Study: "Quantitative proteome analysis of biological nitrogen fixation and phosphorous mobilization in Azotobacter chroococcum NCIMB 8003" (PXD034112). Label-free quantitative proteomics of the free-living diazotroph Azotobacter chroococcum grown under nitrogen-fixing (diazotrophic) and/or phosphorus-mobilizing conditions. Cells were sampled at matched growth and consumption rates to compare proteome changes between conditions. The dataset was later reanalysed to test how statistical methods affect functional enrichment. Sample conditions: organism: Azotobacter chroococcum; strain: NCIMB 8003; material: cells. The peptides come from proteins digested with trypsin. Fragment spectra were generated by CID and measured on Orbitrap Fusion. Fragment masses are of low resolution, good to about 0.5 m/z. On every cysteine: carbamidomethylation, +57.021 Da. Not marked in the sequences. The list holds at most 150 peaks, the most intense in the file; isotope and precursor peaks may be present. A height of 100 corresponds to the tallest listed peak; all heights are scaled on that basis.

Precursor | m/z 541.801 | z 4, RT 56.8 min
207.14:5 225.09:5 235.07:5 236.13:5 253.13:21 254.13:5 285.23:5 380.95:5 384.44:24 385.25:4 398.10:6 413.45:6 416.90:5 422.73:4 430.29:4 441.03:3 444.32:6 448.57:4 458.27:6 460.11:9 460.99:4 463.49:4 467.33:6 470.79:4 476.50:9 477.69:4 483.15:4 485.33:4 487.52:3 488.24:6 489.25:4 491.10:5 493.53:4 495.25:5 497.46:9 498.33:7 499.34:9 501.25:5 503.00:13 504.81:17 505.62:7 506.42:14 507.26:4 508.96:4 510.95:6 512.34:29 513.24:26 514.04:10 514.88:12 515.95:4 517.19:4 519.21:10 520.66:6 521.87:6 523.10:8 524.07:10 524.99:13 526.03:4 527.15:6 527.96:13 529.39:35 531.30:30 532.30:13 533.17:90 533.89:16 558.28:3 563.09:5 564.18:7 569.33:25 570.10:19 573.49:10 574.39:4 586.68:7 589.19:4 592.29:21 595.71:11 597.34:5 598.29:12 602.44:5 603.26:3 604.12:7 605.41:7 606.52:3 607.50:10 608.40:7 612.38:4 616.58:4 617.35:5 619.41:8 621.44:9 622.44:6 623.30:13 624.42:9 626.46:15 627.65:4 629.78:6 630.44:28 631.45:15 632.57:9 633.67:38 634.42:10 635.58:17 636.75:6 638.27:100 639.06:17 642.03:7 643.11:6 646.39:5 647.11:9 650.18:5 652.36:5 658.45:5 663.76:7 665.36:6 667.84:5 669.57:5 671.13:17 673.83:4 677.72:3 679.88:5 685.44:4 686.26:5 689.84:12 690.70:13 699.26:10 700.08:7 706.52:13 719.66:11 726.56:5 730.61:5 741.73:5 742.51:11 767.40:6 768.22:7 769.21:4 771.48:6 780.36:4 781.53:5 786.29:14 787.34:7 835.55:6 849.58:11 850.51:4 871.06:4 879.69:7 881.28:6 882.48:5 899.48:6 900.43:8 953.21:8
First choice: DHGANGAYIKGEIAHVSALLK
Probability: 99%
Other contenders: none
Elemental formula: C96H154N28O29; Calculated monoisotopic mass: 2163.1437 Da; Share of listed intensity explained: 26%; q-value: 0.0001; Order not shown by the fragments: D1-H2, G3-N5, G6-A7, G11-E12, I13-A14, A18-K21
Marked peaks:
ion	m/z
b2	253.13
y4	444.32
y9 2+	476.50
b5	495.25
y5	531.30
y5 isotope	532.30
y11 2+	569.33
b12-H2O 2+ or b18 3+	598.29
b12 2+	607.50
b7	623.30
y6	630.44
y6 isotope	631.45
y12 2+	633.67
y19 3+	638.27
y13 2+	689.84
b14 2+	699.26
b8	786.29
b8 isotope	787.34
b9	899.48